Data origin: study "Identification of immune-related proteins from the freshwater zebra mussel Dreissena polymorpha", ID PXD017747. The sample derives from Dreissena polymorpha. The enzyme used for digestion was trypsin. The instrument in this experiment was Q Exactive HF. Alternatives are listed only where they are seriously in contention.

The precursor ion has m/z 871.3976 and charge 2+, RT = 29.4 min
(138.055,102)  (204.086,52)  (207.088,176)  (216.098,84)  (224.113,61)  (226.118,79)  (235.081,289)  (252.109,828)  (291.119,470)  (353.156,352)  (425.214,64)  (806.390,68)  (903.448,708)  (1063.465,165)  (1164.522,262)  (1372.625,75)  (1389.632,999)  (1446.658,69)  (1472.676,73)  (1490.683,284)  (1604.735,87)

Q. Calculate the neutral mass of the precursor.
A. 1740.781 Da, where the mass equals 2 times (m/z − 1.00728).

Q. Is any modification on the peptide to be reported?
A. Yes, the peptide is modified: carbamidomethylation on C7.

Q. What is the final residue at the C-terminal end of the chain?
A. R = arginine.

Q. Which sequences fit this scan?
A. HNTPQTC[Carbamidomethyl]PPFHYSR 99%

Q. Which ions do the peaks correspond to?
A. 1389.632 (y11), 252.109 (b2), 903.448 (y7), 353.156 (b3), 235.081 (b2-NH3), 1490.683 (y12), 1164.522 (y9), 1063.465 (y8), 1604.735 (y13), 216.098 (int. NT), 226.118 (int. PQ), 1372.625 (y11-NH3), 1472.676 (y12-H2O), 806.390 (y6), 425.214 (y3), 224.113 (a2)

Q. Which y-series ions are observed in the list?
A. y3, y6, y7, y8, y9, y11, y12 and y13.

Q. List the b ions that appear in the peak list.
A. b2 and b3.

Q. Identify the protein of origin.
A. Thaumatin-like protein (DPMN_098697, A0A9D4LCL7), residues 189 to 202.